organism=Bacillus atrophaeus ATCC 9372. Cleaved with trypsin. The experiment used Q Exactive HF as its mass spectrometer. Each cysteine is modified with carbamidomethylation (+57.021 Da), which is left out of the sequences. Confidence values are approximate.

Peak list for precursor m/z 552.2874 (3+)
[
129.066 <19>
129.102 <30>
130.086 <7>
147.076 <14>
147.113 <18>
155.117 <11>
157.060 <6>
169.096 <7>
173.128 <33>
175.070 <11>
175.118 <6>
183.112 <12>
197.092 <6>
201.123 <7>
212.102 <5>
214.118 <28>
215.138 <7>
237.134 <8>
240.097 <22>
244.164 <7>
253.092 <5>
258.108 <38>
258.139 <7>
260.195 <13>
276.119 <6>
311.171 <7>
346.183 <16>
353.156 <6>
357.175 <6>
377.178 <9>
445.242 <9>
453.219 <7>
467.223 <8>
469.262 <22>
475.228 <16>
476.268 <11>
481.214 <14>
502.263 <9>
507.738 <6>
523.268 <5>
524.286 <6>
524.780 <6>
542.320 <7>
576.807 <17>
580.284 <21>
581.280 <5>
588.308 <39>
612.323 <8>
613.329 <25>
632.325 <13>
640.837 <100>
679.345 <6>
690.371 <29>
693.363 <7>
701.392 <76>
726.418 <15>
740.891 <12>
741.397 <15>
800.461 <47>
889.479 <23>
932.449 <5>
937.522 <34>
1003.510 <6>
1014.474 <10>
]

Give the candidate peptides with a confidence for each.
1. SSTVGASQHVIIENGR (99%)

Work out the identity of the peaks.
640.84: y12²⁺ | 701.39: y6 | 800.46: y7 | 588.31: y5 | 258.11: b3-H2O | 937.52: y8 | 173.13: int TV-CO | 690.37: y13²⁺ | 469.26: y8²⁺ | 129.07: int GA | 576.81: y10²⁺ | 346.18: y3 | 475.23: y4 | 741.40: y14²⁺ iso1 | 147.08: a2 | 632.33: y12-NH3²⁺ | 740.89: y14²⁺ | 183.11: int TV-H2O | 175.07: b2 | 612.32: y11²⁺ | 237.13: int HV | 201.12: int TV | 524.29: y9-H2O²⁺ | 524.78: y9-NH3²⁺ | 357.18: b4-H2O | 157.06: b2-H2O | 276.12: b3 | 353.16: int SQH | 175.12: y1

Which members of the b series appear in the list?
b2 and b3.